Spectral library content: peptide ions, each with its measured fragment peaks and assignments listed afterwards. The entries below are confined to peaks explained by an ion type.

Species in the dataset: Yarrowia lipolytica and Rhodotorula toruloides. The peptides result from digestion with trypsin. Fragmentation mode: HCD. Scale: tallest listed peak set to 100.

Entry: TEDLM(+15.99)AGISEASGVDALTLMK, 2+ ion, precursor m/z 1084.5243
<pre>
1. add_peak(278.152, 11) <y2>
2. add_peak(346.123, 26) <b3>
3. add_peak(391.237, 7) <y3>
4. add_peak(459.206, 10) <b4>
5. add_peak(492.285, 18) <y4>
6. add_peak(670.304, 7) <b7-CH4SO>
7. add_peak(676.414, 14) <y6>
8. add_peak(677.283, 11) <b6>
9. add_peak(734.301, 7) <b7>
10. add_peak(783.383, 9) <b8-CH4SO>
11. add_peak(791.428, 9) <y7>
12. add_peak(829.375, 11) <b8-H2O>
13. add_peak(847.385, 10) <b8>
14. add_peak(947.518, 15) <y9>
15. add_peak(1034.548, 31) <y10>
16. add_peak(1105.585, 26) <y11>
17. add_peak(1234.632, 18) <y12>
18. add_peak(1321.667, 100) <y13>
19. add_peak(1434.750, 11) <y14>
20. add_peak(1491.768, 40) <y15>
21. add_peak(1562.802, 43) <y16>
</pre>
Chance of being right: 99%

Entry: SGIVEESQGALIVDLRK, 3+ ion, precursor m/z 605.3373
<pre>
1. add_peak(201.123, 5) <internal VE-CO>
2. add_peak(229.118, 7) <internal VE>
3. add_peak(230.149, 3) <a3>
4. add_peak(258.144, 30) <b3>
5. add_peak(329.218, 4) <a4>
6. add_peak(357.213, 6) <b4>
7. add_peak(416.298, 12) <y3>
8. add_peak(492.813, 3) <y9^2>
9. add_peak(519.625, 4) <y14^3>
10. add_peak(531.325, 10) <y4>
11. add_peak(556.842, 3) <y10^2>
12. add_peak(600.359, 22) <y11^2>
13. add_peak(630.393, 17) <y5>
14. add_peak(655.875, 6) <y12-H2O^2>
15. add_peak(664.880, 31) <y12^2>
16. add_peak(720.396, 19) <y13-H2O^2>
17. add_peak(729.401, 86) <y13^2>
18. add_peak(743.477, 17) <y6>
19. add_peak(769.930, 3) <y14-H2O^2>
20. add_peak(778.935, 100) <y14^2>
21. add_peak(835.475, 3) <y15^2>
22. add_peak(856.558, 14) <y7>
23. add_peak(927.596, 4) <y8>
24. add_peak(984.617, 18) <y9>
25. add_peak(1112.675, 4) <y10>
26. add_peak(1199.705, 5) <y11>
</pre>
Chance of being right: 99%

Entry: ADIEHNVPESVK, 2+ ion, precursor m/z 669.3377
<pre>
1. add_peak(110.070, 14) <imm. H>
2. add_peak(129.101, 15) <y1-H2O>
3. add_peak(130.085, 16) <y1-NH3>
4. add_peak(147.112, 34) <y1>
5. add_peak(227.102, 7) <internal PE>
6. add_peak(243.135, 7) <internal IE>
7. add_peak(246.180, 13) <y2>
8. add_peak(267.107, 7) <internal EH>
9. add_peak(296.122, 9) <internal PES-H2O>
10. add_peak(300.154, 12) <b3>
11. add_peak(314.133, 8) <internal PES>
12. add_peak(333.213, 26) <y3>
13. add_peak(351.177, 7) <internal HNV>
14. add_peak(429.197, 7) <b4>
15. add_peak(455.242, 64) <y8^2>
16. add_peak(510.756, 16) <y9-H2O^2>
17. add_peak(519.763, 20) <y9^2>
18. add_peak(537.746, 7) <b10-H2O^2>
19. add_peak(538.262, 12) <a5>
20. add_peak(559.307, 100) <y5>
21. add_peak(566.255, 22) <b5>
22. add_peak(576.305, 51) <y10^2>
23. add_peak(633.818, 14) <y11^2>
24. add_peak(658.377, 24) <y6>
25. add_peak(660.333, 21) <p-H2O^2>
26. add_peak(660.824, 11) <p-NH3^2>
27. add_peak(680.299, 47) <b6>
28. add_peak(751.372, 11) <a7>
29. add_peak(772.419, 47) <y7>
30. add_peak(779.366, 93) <b7>
31. add_peak(909.476, 49) <y8>
32. add_peak(1005.459, 17) <b9>
33. add_peak(1038.520, 25) <y9>
34. add_peak(1074.481, 17) <b10-H2O>
35. add_peak(1092.492, 19) <b10>
36. add_peak(1173.547, 12) <b11-H2O>
37. add_peak(1191.556, 10) <b11>
</pre>
Chance of being right: 99%

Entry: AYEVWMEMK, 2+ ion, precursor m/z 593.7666
<pre>
1. add_peak(129.102, 6) <y1-H2O>
2. add_peak(136.075, 53) <imm. Y>
3. add_peak(147.113, 7) <y1>
4. add_peak(207.113, 100) <a2>
5. add_peak(235.108, 40) <b2>
6. add_peak(265.118, 7) <internal YE-CO>
7. add_peak(278.153, 11) <y2>
8. add_peak(293.114, 9) <internal YE>
9. add_peak(364.151, 25) <b3>
10. add_peak(389.188, 6) <y3-H2O>
11. add_peak(407.197, 10) <y3>
12. add_peak(447.171, 6) <internal WME>
13. add_peak(538.237, 15) <y4>
14. add_peak(724.316, 46) <y5>
15. add_peak(823.385, 52) <y6>
16. add_peak(934.418, 10) <y7-H2O>
17. add_peak(952.428, 78) <y7>
</pre>
Chance of being right: 99%

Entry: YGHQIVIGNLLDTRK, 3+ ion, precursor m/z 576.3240
<pre>
1. add_peak(110.070, 18) <imm. H>
2. add_peak(136.074, 16) <imm. Y>
3. add_peak(316.689, 20) <y5^2>
4. add_peak(358.149, 21) <b3>
5. add_peak(373.229, 17) <y6^2>
6. add_peak(404.259, 58) <y3>
7. add_peak(458.762, 24) <y8^2>
8. add_peak(486.207, 16) <b4>
9. add_peak(491.757, 19) <b9^2>
10. add_peak(502.960, 55) <y13^3>
11. add_peak(515.302, 15) <y9^2>
12. add_peak(519.285, 75) <y4>
13. add_peak(521.969, 19) <y14^3>
14. add_peak(548.299, 17) <b10^2>
15. add_peak(564.836, 15) <y10^2>
16. add_peak(570.312, 14) <p-H2O^3>
17. add_peak(570.648, 26) <p-NH3^3>
18. add_peak(599.291, 32) <b5>
19. add_peak(621.380, 20) <y11^2>
20. add_peak(632.369, 100) <y5>
21. add_peak(685.408, 23) <y12^2>
22. add_peak(698.360, 54) <b6>
23. add_peak(745.448, 24) <y6>
24. add_peak(811.442, 25) <b7>
25. add_peak(859.499, 13) <y7>
26. add_peak(899.492, 20) <y8-NH3>
27. add_peak(916.515, 52) <y8>
28. add_peak(982.504, 53) <b9>
29. add_peak(1029.602, 14) <y9>
30. add_peak(1095.592, 23) <b10>
</pre>
Chance of being right: 99%